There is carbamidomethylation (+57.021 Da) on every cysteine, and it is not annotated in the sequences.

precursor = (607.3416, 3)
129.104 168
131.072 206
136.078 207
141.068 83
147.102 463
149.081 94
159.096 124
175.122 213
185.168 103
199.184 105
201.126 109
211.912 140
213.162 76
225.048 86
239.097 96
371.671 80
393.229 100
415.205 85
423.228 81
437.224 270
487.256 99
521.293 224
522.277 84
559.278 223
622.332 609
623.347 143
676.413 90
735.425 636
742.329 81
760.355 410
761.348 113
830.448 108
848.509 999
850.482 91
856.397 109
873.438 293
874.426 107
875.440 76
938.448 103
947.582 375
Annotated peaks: {"y1": 175.122, "int. IV-CO": 185.168, "int. IV": 213.162, "b6-H2O 2+": 371.671, "y3": 393.229, "b7 2+": 437.224, "y4": 521.293, "b4": 559.278, "y5": 622.332, "y6": 735.425, "b6-H2O": 742.329, "b6": 760.355, "y7": 848.509, "b7-NH3": 856.397, "b7": 873.438, "y8": 947.582}
ID: K(+43.01)CVQSNIVLLTQAFR (prob. 0.40); or (+43.01)-KCVQSNIVLLTQAFR (prob. 0.25); or something else (prob. 0.35)
Precursor neutral mass: 1819.003 Da

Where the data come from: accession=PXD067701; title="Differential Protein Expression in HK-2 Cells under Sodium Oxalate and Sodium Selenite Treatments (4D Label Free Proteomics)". This sample is of Homo sapiens origin. The sample: strain: HK-2; material: cells. Digestion was done with trypsin. Data were collected with HCD fragmentation on Q Exactive.